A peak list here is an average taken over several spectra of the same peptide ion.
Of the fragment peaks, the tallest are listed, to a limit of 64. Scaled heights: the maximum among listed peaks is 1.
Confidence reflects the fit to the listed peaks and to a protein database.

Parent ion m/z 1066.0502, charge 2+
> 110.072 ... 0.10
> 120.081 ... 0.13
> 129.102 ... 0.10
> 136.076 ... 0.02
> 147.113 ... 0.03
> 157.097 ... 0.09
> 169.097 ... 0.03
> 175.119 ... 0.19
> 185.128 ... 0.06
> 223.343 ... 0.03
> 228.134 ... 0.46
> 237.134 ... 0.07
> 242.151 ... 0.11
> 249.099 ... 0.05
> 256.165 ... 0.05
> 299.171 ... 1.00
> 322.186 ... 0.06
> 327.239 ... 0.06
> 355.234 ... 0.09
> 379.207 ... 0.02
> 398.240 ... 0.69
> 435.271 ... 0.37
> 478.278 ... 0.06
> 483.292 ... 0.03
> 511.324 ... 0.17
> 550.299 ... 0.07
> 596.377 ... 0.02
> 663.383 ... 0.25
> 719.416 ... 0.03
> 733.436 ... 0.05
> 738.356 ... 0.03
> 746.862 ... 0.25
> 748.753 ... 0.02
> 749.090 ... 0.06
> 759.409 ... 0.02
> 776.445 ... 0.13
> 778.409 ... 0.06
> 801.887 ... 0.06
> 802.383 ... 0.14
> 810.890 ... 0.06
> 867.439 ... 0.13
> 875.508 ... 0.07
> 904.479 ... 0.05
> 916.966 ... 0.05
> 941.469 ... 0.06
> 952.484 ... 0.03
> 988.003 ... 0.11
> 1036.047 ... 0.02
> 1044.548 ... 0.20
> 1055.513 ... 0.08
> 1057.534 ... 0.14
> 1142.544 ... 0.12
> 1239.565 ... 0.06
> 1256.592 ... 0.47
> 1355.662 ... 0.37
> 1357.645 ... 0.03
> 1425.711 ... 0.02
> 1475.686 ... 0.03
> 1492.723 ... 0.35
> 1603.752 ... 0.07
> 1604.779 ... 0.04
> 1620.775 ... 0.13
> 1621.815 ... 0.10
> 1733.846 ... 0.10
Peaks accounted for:
175.119,y1 +R
322.186,y2 +F
435.271,y3 +L
550.299,y4 +D
663.383,y5 +I
778.409,y6 +D
941.469,y7 +Y
1055.513,y8 +N
1142.544,y9 +S
1256.592,y10 +N
1355.662,y11 +V
1492.723,y12 +H
746.862,y12(2+)
1620.775,y13 +Q
810.890,y13(2+)
1733.846,y14 +L
867.439,y14(2+)
916.966,y15(2+) +V
952.484,y16(2+) +A
988.003,y17(2+) +A
157.097,b1 +[+43.0058]-I
228.134,b2 +A
299.171,b3 +A
398.240,b4 +V
511.324,b5 +L
776.445,b7 +QH
875.508,b8 +V
1239.565,y10-NH3
1475.686,y12-NH3
738.356,y12-NH3(2+)
1603.752,y13-NH3
801.887,y13-H2O(2+)
802.383,y13-NH3(2+)
759.409,b7-NH3
129.102,a1
1057.534,p-NH3(2+)
237.134,internal HV
242.151,internal LQ
355.234,internal AAVL
379.207,internal LQH
478.278,internal VLQH
110.072,Imm-H
120.081,Imm-F
136.076,Imm-Y
1604.779,y13-NH3+i
Match: [+43.0058]-IAAVLQHVNSNYDIDLFR - 0.99
Modified residues: carbamylation on the N-terminus | Monoisotopic mass: 2130.0858 Da | Explained intensity: 88% | Protein: Alanine--tRNA ligase (alaS, P00957) | Position in protein: 244-261 | Residues whose order the peaks leave open: none

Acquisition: Taxonomy: Escherichia coli. Method used for fragmentation: HCD.